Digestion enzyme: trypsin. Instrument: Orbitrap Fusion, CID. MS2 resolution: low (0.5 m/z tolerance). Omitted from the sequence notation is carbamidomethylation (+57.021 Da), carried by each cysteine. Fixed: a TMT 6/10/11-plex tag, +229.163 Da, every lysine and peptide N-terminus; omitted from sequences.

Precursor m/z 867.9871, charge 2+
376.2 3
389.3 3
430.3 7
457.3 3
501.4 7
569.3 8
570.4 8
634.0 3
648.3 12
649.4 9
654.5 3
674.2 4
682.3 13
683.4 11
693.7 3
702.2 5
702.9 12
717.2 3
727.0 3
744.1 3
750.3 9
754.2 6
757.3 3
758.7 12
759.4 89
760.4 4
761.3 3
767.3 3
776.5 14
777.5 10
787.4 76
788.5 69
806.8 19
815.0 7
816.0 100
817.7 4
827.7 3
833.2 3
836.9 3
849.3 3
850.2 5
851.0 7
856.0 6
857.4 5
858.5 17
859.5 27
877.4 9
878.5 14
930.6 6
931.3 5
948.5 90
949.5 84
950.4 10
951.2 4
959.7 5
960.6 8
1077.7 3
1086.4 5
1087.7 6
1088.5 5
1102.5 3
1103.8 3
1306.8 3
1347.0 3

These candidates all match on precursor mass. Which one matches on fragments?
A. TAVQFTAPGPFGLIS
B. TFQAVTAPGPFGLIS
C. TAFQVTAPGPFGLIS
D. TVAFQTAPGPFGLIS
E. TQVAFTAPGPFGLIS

D, TVAFQTAPGPFGLIS. Counting the matched b and y ions gives 10 for A, 9 for B, 9 for C, 13 for D and 9 for E.

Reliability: 99%
Fragment matches: b7 948.5, b5-NH3 759.4, y8 787.4, y9 858.5, b5 776.5, b4 648.3, b6 877.4, b3 501.4, b2 430.3, b7-H2O 930.6, y11 1087.7, y11 M+1 1088.5, b5-NH3 M+1 760.4, y4 389.3, b9 1102.5